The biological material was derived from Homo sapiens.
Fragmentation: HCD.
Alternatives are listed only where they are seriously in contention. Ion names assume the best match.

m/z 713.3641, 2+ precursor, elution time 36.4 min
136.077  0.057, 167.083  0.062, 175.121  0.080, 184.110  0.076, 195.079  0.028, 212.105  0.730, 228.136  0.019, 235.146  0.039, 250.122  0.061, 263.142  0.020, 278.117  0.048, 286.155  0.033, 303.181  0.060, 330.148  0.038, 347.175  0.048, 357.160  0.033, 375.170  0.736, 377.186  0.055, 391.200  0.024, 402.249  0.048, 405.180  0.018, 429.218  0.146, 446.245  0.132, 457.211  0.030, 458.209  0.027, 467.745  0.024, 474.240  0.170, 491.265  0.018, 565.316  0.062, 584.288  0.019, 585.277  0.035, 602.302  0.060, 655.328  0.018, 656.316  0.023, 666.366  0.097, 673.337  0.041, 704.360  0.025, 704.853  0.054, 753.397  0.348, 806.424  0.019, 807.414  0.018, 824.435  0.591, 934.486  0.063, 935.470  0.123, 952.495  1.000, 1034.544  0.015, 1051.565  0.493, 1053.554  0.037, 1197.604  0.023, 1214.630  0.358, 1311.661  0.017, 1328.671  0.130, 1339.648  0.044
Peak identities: y1 +R 175.121; y2 +Q 303.181; y3 +V 402.249; y4 +Y 565.316; y5 +T 666.366; y6 +S 753.397; y7 +A 824.435; y8 +Q 952.495; y9 +V 1051.565; y10 +Y 1214.630; y11 +N 1328.671; b2 +PN 212.105; b3 +Y 375.170; b4 +V 474.240; b5 +Q 602.302; b6 +A 673.337; y2-NH3 286.155; y7-H2O 806.424; y7-NH3 807.414; y8-H2O 934.486; y8-NH3 935.470; y8-H2O++ 467.745; y9-NH3 1034.544; y10-NH3 1197.604; b2-NH3 195.079; b3-H2O 357.160; b4-NH3 457.211; b5-H2O 584.288; b5-NH3 585.277; b6-H2O 655.328; b6-NH3 656.316; a2 184.110; a3 347.175; a4 446.245; parent-H2O++ 704.360; parent-NH3++ 704.853; int. VQ 228.136; int. YV-CO 235.146; int. NY-CO 250.122; int. YV 263.142; int. NY 278.117; int. NYV 377.186; int. YVQ 391.200; immonium Y 136.077
Match: PNYVQASTYVQR
Conf.: near certain
Molecular formula: C63H96N18O20
Calculated monoisotopic mass: 1424.7048 Da
Residues whose order the peaks leave open: none